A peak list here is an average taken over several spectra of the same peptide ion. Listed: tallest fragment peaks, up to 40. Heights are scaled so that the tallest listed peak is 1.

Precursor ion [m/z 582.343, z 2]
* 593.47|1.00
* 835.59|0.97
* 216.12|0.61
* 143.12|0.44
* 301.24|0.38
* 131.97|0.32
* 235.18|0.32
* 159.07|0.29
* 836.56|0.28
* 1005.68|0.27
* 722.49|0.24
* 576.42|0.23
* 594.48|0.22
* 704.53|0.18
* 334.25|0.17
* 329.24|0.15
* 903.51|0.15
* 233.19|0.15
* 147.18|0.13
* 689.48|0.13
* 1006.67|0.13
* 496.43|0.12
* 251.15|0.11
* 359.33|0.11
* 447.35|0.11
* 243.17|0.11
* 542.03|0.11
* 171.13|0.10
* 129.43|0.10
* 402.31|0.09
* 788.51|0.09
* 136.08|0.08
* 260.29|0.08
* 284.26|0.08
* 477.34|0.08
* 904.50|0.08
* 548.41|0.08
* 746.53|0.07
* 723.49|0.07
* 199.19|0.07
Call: SAGILEPHVLK
Estimated confidence: 99%
Chemical formula: C53H90N14O15; Cleavages seen: 9 of 10
Fragment annotation:
147.18,y1
159.07,b2
199.19,b3-NH3
216.12,b3
243.17,y2-NH3
260.29,y2
301.24,a4
329.24,b4
359.33,y3
496.43,y4
576.42,y5-NH3
593.47,y5
594.48,y5 isotope
704.53,y6-H2O
722.49,y6
723.49,y6 isotope
835.59,y7
836.56,y7 isotope
1005.68,y9
1006.67,y9 isotope

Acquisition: The specimen is from Zea mays. How were the ions fragmented? By HCD. Low-resolution MS/MS; allow 0.5 m/z on fragment masses.